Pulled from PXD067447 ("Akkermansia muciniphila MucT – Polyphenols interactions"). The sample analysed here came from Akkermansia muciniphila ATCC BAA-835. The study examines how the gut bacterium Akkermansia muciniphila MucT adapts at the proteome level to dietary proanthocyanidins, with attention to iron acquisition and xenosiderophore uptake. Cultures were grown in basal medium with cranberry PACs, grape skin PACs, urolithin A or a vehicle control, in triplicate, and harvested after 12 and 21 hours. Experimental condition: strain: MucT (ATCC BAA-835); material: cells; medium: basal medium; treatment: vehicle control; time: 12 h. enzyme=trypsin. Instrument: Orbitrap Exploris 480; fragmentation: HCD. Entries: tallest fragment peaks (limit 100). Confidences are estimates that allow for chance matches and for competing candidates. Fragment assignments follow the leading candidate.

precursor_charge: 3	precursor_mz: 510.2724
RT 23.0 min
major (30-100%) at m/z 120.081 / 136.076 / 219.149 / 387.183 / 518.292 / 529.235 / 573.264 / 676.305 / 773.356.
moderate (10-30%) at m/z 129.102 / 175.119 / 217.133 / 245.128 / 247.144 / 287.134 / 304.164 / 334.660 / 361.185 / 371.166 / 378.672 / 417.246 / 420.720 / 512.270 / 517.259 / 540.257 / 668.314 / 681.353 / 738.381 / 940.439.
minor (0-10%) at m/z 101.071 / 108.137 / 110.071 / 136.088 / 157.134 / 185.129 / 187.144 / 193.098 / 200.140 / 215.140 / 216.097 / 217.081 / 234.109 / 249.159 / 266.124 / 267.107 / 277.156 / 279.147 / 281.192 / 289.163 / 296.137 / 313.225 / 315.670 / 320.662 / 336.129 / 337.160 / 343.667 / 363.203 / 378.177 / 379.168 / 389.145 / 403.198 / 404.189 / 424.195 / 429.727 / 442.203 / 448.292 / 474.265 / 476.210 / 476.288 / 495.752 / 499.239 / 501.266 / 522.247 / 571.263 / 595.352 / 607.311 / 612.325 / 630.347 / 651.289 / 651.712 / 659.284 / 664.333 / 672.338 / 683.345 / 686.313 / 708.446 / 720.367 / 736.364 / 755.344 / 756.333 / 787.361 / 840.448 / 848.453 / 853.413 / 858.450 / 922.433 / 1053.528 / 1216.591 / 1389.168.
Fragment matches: imm. Y (136.076) | a2 (157.134) | y1 (175.119) | b2 (185.129) | y2-NH3 (287.134) | y2 (304.164) | b3 (313.225) | y6-NH3 2+ (361.185) | int(AKY) (363.203) | y3 (417.246) | a4 (448.292) | b4 (476.288) | y4-NH3 (501.266) | y4 (518.292) | y5-NH3 (664.333) | y5 (681.353) | y6-H2O (720.367) | y6 (738.381) | b8 (848.453) | y7 (853.413) | y8-H2O (922.433) | y8 (940.439) | y9 (1053.528) | y10 (1216.591)
Assignment: IAKYISDGYTLER (prob. 99%)
Modified residues: none | Theoretical neutral mass: 1527.7933 Da | Precursor error: +1.3 ppm | Intensity explained: 25% | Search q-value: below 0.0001 | Protein: Thioredoxin domain (Amuc_1841, B2UN47) | Location: 262-274 | Precursor neutral mass: 1527.795 Da
Looks chimeric with: FVPFSAHQS (2+), giving y2 (234.109) | b2 (247.144) | y3 (371.166) | y4 (442.203) | y5 (529.235) | y6 (676.305) | y7 (773.356)